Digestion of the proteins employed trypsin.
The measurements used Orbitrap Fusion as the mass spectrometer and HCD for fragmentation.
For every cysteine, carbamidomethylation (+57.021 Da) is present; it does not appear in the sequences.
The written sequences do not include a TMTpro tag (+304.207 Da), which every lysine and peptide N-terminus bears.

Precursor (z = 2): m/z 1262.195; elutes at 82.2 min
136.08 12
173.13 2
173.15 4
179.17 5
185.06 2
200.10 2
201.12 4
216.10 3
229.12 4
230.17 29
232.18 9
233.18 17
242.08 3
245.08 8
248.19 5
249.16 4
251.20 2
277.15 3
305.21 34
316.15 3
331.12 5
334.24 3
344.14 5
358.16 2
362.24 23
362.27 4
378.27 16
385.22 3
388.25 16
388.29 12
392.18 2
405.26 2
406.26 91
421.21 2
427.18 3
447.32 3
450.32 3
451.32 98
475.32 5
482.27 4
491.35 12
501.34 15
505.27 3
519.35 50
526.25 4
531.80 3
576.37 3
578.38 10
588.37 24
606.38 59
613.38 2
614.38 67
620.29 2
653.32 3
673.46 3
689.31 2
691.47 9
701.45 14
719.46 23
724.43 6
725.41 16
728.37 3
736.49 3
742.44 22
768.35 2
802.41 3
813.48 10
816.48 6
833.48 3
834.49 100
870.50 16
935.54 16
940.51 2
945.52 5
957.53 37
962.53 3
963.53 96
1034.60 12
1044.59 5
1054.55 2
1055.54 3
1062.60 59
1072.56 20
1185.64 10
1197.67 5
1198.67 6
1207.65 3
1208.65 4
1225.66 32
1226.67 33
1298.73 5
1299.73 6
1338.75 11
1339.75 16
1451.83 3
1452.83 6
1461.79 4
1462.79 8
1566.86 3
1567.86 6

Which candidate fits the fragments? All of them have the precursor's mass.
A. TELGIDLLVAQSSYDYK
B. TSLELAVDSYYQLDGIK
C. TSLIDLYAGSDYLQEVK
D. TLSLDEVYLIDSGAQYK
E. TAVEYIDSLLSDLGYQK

Select D (TLSLDEVYLIDSGAQYK). Tally of matched b and y ions: 3 for A, 3 for B, 6 for C, 21 for D and 4 for E.

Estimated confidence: high
Fragment assignments: Y immonium (136.08); internal-LS-CO (173.13); internal-AQ (200.10); internal-LS (201.12); internal-SGA (216.10); internal-LD (229.12); internal-DE (245.08); internal-YL-CO (249.16); internal-YL (277.15); tag ion (305.21); internal-SLD (316.15); internal-DSGA (331.12); internal-DEV (344.14); internal-LDE (358.16); a1 (378.27); internal-EVY (392.18); b1 (406.26); y1 (451.32); a2 (491.35); b2-H2O (501.34); internal-EVYL (505.27); b2 (519.35); a3 (578.38); b3-H2O (588.37); b3 (606.38); y2 (614.38); a4 (691.47); b4-H2O (701.45); b4 (719.46); y3-H2O (724.43); y3-NH3 (725.41); y3 (742.44); y4 (813.48); b5-H2O (816.48); b5 (834.49); y5 (870.50); a6 (935.54); y6-NH3 (940.51); b6-H2O (945.52); y6 (957.53); b6 (963.53); a7 (1034.60); b7-H2O (1044.59); y7-H2O (1054.55); y7-NH3 (1055.54); b7 (1062.60); y7 (1072.56); y8 (1185.64); a8 (1197.67); a8 M+1 (1198.67); b8-H2O (1207.65); b8-H2O M+1 (1208.65); b8 (1225.66); b8 M+1 (1226.67); y9 (1298.73); y9 M+1 (1299.73); b9 (1338.75); b9 M+1 (1339.75); b10 (1451.83); y10 (1461.79); b11 (1566.86)